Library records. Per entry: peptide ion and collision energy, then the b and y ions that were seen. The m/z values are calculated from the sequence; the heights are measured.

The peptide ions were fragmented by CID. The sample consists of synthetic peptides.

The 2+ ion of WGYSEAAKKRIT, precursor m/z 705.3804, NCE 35
233.150 10 y2
244.108 74 b2
358.742 11 y6^2+
389.251 280 y3
394.261 31 y7^2+
407.171 86 b3
447.211 9 b8^2+
458.782 54 y8^2+
494.203 33 b4
502.298 272 y9^2+
511.259 5 b9^2+
517.346 559 y4
583.830 619 y10^2+
589.309 613 b10^2+
612.341 510 y11^2+
623.246 219 b5
645.441 999 y5
645.851 999 b11^2+
694.283 62 b6
716.478 397 y6
765.320 94 b7
787.515 610 y7
893.415 145 b8
916.557 270 y8
1003.589 460 y9
1021.510 172 b9
1166.653 54 y10
1177.611 12 b10
1223.674 66 y11
1290.695 2 b11

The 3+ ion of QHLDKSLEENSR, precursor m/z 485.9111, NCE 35
175.119 24 y1
188.601 2 y3^2+
247.622 2 b4^2+
253.122 25 y4^2+
262.151 69 y2
266.125 41 b2
311.669 13 b5^2+
317.643 45 y5^2+
355.185 6 b6^2+
374.185 89 y6^2+
376.194 152 y3
379.209 17 b3
417.701 97 y7^2+
476.248 101 b8^2+
494.236 12 b4
505.237 349 y4
539.262 682 y9^2+
540.770 66 b9^2+
595.804 999 y10^2+
597.791 21 b10^2+
622.331 20 b5
634.279 403 y5
664.334 29 y11^2+
747.363 62 y6
822.447 1 b7
834.395 67 y7
1077.517 2 y9
1281.607 2 b11

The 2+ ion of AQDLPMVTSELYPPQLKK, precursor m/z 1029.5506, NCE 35
315.130 73 b3
388.292 29 y3
428.214 60 b4
516.350 29 y4
525.267 23 b5
558.327 25 y9^2+
613.403 59 y5
652.366 13 y11^2+
656.307 39 b6
710.456 999 y6
755.376 78 b7
767.421 31 y13^2+
815.947 126 y14^2+
856.423 75 b8
873.519 537 y7
930.003 47 y16^2+
943.455 65 b9
956.498 99 b17^2+
986.603 234 y8
1072.498 69 b10
1115.646 52 y9
1185.582 67 b11
1202.678 97 y10
1303.726 233 y11
1348.645 212 b12
1402.794 64 y12
1445.698 104 b13
1533.834 17 y13
1630.887 122 y14
1670.809 28 b15
1783.894 3 b16